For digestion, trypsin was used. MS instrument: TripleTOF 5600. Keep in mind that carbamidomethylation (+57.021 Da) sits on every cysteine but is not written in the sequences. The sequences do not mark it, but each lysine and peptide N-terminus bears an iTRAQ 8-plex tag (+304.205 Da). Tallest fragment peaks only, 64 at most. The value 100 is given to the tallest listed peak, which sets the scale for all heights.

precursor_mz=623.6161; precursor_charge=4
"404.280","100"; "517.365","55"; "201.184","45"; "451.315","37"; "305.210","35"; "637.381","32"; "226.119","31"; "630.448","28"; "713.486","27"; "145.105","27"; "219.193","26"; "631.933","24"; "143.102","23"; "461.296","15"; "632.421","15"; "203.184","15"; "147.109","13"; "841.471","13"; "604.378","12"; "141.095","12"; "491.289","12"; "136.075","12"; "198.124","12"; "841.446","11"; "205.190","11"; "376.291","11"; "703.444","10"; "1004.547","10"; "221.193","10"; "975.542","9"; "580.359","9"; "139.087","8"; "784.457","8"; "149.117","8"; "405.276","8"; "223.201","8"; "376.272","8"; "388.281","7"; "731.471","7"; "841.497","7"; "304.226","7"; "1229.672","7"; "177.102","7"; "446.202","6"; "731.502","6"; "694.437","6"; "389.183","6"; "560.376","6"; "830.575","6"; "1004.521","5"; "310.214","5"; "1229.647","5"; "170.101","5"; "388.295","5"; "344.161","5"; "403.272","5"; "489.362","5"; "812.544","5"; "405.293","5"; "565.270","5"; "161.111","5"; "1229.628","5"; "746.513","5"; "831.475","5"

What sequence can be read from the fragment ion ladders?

The precursor ion at m/z 623.6161 carries charge 4+, so its neutral mass is 2490.435 Da.

y ladder from the C-terminus, baseline water + proton = 19.018:
y1 451.315: +432.297 = K(+304.21)
y2 580.359: +129.044 = E
y3 637.381: +57.022 = G
y4 784.457: +147.076 = F
y5 841.471: +57.014 = G
y6 1004.547: +163.076 = Y
y8 1229.647: +225.100 = tentatively P + Q, order unknown
From the last y ion up to MH+: 1261.80 = an open gap

The b ions, taken from the N-terminus, build up from a proton (1.007):
b1 404.280: +403.273 = V with the terminal +304.21
b2 517.365: +113.085 = L/I
b3 630.448: +113.083 = L/I
b4 731.502: +101.054 = T
b5 830.575: +99.073 = V

From b 830.575, y 1229.647 and the neutral mass: 432.23 = K(+304.21)

So far the sequence reads VLLTVK[gap 225.100]YGFGEK, with masses in place of the unread parts. Read L as L or I.

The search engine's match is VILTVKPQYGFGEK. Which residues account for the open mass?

PQ weighs 225.111, for the gap of 225.100.
The peptide's calculated mass is 2490.498 Da.

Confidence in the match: firm, 99%
Fragment matches:
451.315: y(1) +K
580.359: y(2) +E
637.381: y(3) +G
784.457: y(4) +F
841.471: y(5) +G
1004.547: y(6) +Y
1229.647: y(8) +PQ
831.475: y(9)²⁺ +K
404.280: b(1) +V
517.365: b(2) +I
630.448: b(3) +L
731.502: b(4) +T
830.575: b(5) +V
631.933: b(6)²⁺ +K
713.486: b(4)-H2O
812.544: b(5)-H2O
376.291: a(1)
198.124: PQ-CO internal
226.119: PQ internal
389.183: PQY internal
446.202: PQYG internal
746.513: LTVK internal
136.075: Imm-Y
305.210: cleaved tag
405.276: b(1) 13C